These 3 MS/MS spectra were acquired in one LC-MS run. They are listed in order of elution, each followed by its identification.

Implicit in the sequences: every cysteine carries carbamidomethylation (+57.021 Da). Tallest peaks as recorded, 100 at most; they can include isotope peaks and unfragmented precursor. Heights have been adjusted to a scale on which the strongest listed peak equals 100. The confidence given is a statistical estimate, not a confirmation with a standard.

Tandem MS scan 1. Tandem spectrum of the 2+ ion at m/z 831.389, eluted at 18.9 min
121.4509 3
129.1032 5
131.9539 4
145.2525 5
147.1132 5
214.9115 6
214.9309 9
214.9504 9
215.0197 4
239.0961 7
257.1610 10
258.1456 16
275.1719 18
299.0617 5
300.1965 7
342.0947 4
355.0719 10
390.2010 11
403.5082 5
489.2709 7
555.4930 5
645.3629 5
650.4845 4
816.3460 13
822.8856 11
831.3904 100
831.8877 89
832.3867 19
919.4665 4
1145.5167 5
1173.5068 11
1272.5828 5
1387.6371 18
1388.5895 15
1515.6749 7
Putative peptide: ARTENEDSNGVVDQK (90%)
Mods: none; Chemical formula: C65H108N22O29; Calculated monoisotopic mass: 1660.7653 Da; Protein: MutS protein homolog 4 (MSH4, P40965); Precursor neutral mass: 1660.763 Da; Order not fixed by the main ion series: A1-D7, S8-N9, G10-V11
Labelled peaks: 147.1132 (y1 +K) | 275.1719 (y2 +Q) | 390.2010 (y3 +D) | 489.2709 (y4 +V) | 645.3629 (y6 +GV) | 816.3460 (b7) | 1173.5068 (b11) | 1272.5828 (b12 +V) | 1387.6371 (b13 +D) | 1515.6749 (b14 +Q) | 129.1032 (y1-H2O) | 257.1610 (y2-H2O) | 258.1456 (y2-NH3) | 1145.5167 (a11) | 822.8856 (prec-NH3^2) | 831.3904 (prec^2) | 831.8877 (prec^2+i) | 832.3867 (prec^2+2i)

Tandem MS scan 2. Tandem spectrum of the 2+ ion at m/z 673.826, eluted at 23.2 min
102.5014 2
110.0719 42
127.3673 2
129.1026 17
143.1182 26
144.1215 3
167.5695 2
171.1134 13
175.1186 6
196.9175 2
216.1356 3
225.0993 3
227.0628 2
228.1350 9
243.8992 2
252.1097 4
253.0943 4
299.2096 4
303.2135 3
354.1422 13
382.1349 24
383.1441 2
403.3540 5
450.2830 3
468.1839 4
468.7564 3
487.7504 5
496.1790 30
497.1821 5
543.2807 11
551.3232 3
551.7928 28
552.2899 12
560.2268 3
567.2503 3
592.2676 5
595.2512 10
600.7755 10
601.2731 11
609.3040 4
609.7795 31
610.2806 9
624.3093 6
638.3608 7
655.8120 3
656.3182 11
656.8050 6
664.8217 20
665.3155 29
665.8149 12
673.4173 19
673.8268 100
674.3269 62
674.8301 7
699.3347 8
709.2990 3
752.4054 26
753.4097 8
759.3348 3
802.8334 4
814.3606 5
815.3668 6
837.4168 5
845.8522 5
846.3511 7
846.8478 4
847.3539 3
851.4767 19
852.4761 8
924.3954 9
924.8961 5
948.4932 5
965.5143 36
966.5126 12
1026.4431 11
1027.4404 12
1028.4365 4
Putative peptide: [Acetyl]-SDHNVNSTFRK (99%)
Mods: acetylation on the N-terminus; Chemical formula: C56H87N19O20; Calculated monoisotopic mass: 1345.6375 Da; Protein: Sporulation-specific protein 22 (SPO22, P40511); Precursor neutral mass: 1345.637 Da; Order not fixed by the main ion series: none
Labelled peaks: 303.2135 (y2 +RK) | 450.2830 (y3 +F) | 551.3232 (y4 +T) | 638.3608 (y5 +S) | 752.4054 (y6 +N) | 851.4767 (y7 +V) | 965.5143 (y8 +N) | 551.7928 (y9^2 +H) | 609.3040 (y10^2 +D) | 382.1349 (b3 +[Acetyl]-SDH) | 496.1790 (b4 +N) | 595.2512 (b5 +V) | 709.2990 (b6 +N) | 600.7755 (b10^2) | 129.1026 (y1-H2O) | 948.4932 (y8-NH3) | 543.2807 (y9-NH3^2) | 227.0628 (b2-H2O) | 1026.4431 (b9-H2O) | 592.2676 (b10-NH3^2) | 354.1422 (a3) | 468.1839 (a4) | 567.2503 (a5) | 664.8217 (prec-H2O^2) | 665.3155 (prec-NH3^2) | 673.8268 (prec^2) | 225.0993 (internal DH-CO) | 252.1097 (internal HN) | 253.0943 (internal DH) | 110.0719 (imm(H)) | 497.1821 (b4+i) | 552.2899 (y9^2+i) | 601.2731 (b10^2+i) | 665.8149 (prec-NH3^2+i) | 674.3269 (prec^2+i) | 674.8301 (prec^2+2i) | 753.4097 (y6+i) | 852.4761 (y7+i) | 966.5126 (y8+i) | 1027.4404 (b9-H2O+i) | 1028.4365 (b9-H2O+2i)

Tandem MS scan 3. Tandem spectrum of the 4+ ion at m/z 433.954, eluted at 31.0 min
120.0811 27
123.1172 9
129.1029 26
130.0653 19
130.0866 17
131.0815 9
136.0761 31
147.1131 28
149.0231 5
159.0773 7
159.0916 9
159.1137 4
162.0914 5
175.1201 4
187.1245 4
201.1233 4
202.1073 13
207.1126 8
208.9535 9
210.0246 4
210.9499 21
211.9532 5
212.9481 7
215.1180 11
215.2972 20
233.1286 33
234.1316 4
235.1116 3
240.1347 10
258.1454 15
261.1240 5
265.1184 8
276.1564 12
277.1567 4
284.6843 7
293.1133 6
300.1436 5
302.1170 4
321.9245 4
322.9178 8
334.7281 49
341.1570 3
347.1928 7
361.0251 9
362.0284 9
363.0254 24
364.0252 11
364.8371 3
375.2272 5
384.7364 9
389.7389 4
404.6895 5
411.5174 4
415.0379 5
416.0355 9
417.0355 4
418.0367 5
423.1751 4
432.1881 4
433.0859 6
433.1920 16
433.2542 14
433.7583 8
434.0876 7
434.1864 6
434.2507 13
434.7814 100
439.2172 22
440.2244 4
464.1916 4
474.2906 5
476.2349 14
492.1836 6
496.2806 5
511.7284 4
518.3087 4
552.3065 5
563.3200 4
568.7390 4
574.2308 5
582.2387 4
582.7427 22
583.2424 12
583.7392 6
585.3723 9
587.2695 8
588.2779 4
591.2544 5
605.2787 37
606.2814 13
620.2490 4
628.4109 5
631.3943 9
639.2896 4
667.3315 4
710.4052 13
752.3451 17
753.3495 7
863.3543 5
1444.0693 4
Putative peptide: QDQHQKDWDIYEK (90%)
Mods: none; Chemical formula: C76H109N21O26; Calculated monoisotopic mass: 1731.7853 Da; Protein: Sporulation-specific protein 22 (SPO22, P40511); Precursor neutral mass: 1731.787 Da; Order not fixed by the main ion series: Q1-W8
Labelled peaks: 147.1131 (y1 +K) | 276.1564 (y2 +E) | 439.2172 (y3 +Y) | 552.3065 (y4 +I) | 667.3315 (y5 +D) | 591.2544 (b9^2) | 129.1029 (y1-H2O) | 130.0866 (y1-NH3) | 258.1454 (y2-H2O) | 492.1836 (b4-NH3) | 620.2490 (b5-NH3) | 432.1881 (b7-NH3^2) | 582.7427 (b9-NH3^2) | 136.0761 (imm(Y)) | 159.0916 (imm(W)) | 277.1567 (y2+i) | 440.2244 (y3+i) | 583.2424 (b9-NH3^2+i) | 583.7392 (b9-NH3^2+2i)

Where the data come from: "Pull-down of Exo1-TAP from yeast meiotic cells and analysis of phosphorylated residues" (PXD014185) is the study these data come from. The sample was obtained from Saccharomyces cerevisiae. Study of how the Cdc5 kinase phosphorylates the nuclease Exo1 during meiotic recombination in budding yeast. TAP-tagged Exo1 was pulled down from synchronous ndt80-deleted meiotic cells after induction of CDC5, and the gel band was analysed to map phosphorylated residues. The sample: strain: VBD2070; material: meiotic cells; genotype: ndt80 deletion, Exo1-TAP, inducible CDC5; treatment: CDC5 induction; time: 8 h 15 min in meiosis (1 h 15 min after CDC5 induction); medium: sporulation medium; extract: Exo1-TAP pull-down, excised gel band. For digestion, trypsin was used. Setup: Q Exactive HF-X, HCD.